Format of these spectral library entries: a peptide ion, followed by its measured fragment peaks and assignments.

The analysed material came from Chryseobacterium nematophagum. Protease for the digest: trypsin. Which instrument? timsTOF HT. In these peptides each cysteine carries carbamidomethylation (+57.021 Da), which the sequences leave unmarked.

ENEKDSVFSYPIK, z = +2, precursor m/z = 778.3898
309.149(1)
357.250(3) y3
591.762(1) b10-NH3^2
592.324(1) y10^2
616.262(2) b5
634.313(1)
639.285(1)
652.809(2)
657.346(1)
684.343(1)
691.347(1)
703.298(1) b6
720.372(1)
754.408(4) y6
768.871(1)
774.366(1)
787.370(1)
801.355(1)
841.430(1)
858.417(2)
918.410(1)
940.510(3) y8
949.420(1) b8
956.446(2)
1018.447(2) b9-H2O
1027.477(1)
1036.456(1) b9
1055.544(6) y9
1078.453(1)
1182.628(2)
1183.641(5) y10
1199.516(1) b10
1201.526(1)
1312.678(3) y11
1342.641(1)
1363.665(1)
1425.716(3)
1441.725(1)
1483.790(1)
1493.764(3)
1494.796(3)
1519.735(2)
1520.720(2)
1537.673(1)
1537.756(31)
1554.830(3)
1555.767(100) parent
1556.669(5)
1556.707(5)
1557.822(6)
ID confidence: 99%

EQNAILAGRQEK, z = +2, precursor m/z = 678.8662
240.097(2) b2-H2O
337.110(2)
354.141(7) b3-H2O
372.147(2) b3
401.230(2) y7^2
415.193(1) a4
425.177(7) b4-H2O
426.162(1) b4-NH3
443.187(8) b4
489.241(1)
510.265(2)
511.254(3)
527.276(1)
538.262(3) b5-H2O
538.272(1)
539.249(1) b5-NH3
542.271(1)
550.827(1)
556.268(2) b5
556.280(2)
560.274(2)
560.308(1) y4
597.372(2)
599.310(2)
617.335(12) y5
619.830(1)
652.332(1) b6-NH3
655.355(2)
661.357(1)
670.348(1) parent-NH3^2
673.355(2)
673.365(2)
688.375(17) y6
689.367(2)
740.404(2) b7
768.432(2)
783.441(1) y7-H2O
784.433(2) y7-NH3
784.438(3)
785.421(1)
801.459(42) y7
811.439(1)
894.530(5)
894.553(1)
914.541(18) y8
915.527(1)
953.524(1) b9
971.523(2)
985.579(9) y9
1082.586(2) y10-NH3
1099.593(2)
1099.622(17) y10
1209.655(4) y11-H2O
1227.682(5) y11
1237.686(1)
1321.686(3)
1338.716(31)
1340.684(2)
1355.775(7)
1356.726(100) parent
ID confidence: 99%